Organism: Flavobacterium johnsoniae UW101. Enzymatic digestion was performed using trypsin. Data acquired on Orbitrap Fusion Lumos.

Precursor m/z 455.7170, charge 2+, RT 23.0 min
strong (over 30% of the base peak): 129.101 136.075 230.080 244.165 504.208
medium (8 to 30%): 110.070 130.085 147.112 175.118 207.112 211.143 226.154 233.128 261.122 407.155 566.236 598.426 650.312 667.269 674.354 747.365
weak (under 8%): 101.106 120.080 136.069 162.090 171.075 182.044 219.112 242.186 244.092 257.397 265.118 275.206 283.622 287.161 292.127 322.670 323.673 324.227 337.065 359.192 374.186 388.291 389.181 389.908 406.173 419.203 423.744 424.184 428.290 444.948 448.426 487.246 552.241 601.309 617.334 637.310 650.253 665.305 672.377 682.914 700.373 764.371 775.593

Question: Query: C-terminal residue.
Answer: Lysine, K.

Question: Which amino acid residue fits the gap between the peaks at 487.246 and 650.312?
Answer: The two peaks differ by 163.066; this matches tyrosine (Y), residue mass 163.063.

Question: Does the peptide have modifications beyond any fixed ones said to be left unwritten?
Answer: No, nothing to report.

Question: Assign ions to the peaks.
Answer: {"147.11": "y1 +K", "244.17": "y2 +P", "359.19": "y3 +D", "487.25": "y4 +Q", "650.31": "y5 +Y", "747.37": "y6 +P", "374.19": "y6²⁺", "261.12": "b2 +YP", "424.18": "b3 +Y", "552.24": "b4 +Q", "667.27": "b5 +D", "129.10": "y1-H2O", "130.09": "y1-NH3", "226.15": "y2-H2O", "406.17": "b3-H2O", "233.13": "a2", "244.09": "int(QD)", "292.13": "int(YQ)", "389.18": "int(PYQ)", "407.16": "int(YQD)", "504.21": "int(PYQD)", "101.11": "imm K", "136.08": "imm Y"}

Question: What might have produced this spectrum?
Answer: YPYQDPK
Match confidence: 0.99
Alternative assignments: n/a
Probably co-isolated: RFDM[+15.9949]VVK, 2+, precursor 455.74. Ions: b3 419.20, b4 566.24, b5 665.31, b6 764.37